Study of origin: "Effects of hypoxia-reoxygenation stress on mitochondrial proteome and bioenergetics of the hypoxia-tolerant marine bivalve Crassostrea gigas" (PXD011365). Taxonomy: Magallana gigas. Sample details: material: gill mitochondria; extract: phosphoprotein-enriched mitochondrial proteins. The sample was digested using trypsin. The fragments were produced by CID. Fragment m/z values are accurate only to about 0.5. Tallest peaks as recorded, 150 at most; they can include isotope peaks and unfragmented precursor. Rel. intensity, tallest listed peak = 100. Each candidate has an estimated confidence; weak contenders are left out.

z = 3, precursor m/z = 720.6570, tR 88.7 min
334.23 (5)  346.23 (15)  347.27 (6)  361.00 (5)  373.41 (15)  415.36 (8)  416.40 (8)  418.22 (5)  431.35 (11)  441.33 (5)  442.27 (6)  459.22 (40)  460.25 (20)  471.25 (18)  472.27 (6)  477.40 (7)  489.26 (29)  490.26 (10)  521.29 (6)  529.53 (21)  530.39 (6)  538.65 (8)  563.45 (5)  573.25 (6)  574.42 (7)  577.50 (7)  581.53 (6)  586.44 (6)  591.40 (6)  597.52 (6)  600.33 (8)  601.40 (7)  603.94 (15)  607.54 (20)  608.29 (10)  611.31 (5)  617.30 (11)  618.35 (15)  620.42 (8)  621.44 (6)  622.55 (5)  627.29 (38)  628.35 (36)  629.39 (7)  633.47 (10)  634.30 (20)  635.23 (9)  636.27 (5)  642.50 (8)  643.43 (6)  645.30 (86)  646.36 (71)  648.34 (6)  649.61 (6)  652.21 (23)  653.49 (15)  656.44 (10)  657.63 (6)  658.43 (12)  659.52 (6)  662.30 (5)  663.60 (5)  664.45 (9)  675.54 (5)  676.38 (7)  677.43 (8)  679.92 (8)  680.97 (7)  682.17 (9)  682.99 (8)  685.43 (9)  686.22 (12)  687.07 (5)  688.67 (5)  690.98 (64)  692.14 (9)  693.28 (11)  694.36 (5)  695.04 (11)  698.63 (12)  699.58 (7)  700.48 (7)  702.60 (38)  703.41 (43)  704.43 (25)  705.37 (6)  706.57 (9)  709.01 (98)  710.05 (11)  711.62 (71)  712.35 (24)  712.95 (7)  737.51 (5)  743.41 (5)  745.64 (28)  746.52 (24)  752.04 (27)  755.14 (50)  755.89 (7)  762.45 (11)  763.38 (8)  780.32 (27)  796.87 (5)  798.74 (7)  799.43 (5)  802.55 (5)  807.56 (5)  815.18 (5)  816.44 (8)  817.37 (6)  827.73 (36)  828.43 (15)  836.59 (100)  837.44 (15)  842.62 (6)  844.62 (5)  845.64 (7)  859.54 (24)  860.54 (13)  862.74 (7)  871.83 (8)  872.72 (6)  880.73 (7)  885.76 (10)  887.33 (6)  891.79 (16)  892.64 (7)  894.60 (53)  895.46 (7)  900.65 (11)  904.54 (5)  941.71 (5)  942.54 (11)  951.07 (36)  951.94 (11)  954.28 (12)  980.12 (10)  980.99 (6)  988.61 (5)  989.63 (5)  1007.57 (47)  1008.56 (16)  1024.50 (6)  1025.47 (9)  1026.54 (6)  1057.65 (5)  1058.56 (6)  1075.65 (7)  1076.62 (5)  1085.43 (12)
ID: GSDTGAYQC(pam)MSENSEGVLLK
Confidence: 90%
Close rivals: none found
Theoretical neutral mass: 2158.9511 Da; Error: -0.9 ppm; Explained intensity: 31%; Measured neutral mass: 2158.949 Da; Stretches of unproven order: G1-T4, N13-S14, G16-V17
Fragment matches: 373.41 is y3 or y7++, 418.22 is b5, 471.25 is b6-H2O, 472.27 is b6-H2O isotope, 489.26 is b6, 490.26 is b6 isotope, 529.53 is y5 or y10-H2O++, 603.94 is y11++, 634.30 is b7-H2O, 635.23 is b7-H2O isotope, 652.21 is b7, 658.43 is y6, 659.52 is y6 isotope, 690.98 is y12++, 752.04 is b14++, 755.14 is y13++, 780.32 is b8, 816.44 is b15++, 836.59 is y14++, 859.54 is y8, 860.54 is y8 isotope, 894.60 is b17++, 900.65 is y16++, 951.07 is b18++ or y17++, 988.61 is y9, 1007.57 is b19++, 1075.65 is y10, 1076.62 is y10 isotope, 1085.43 is b10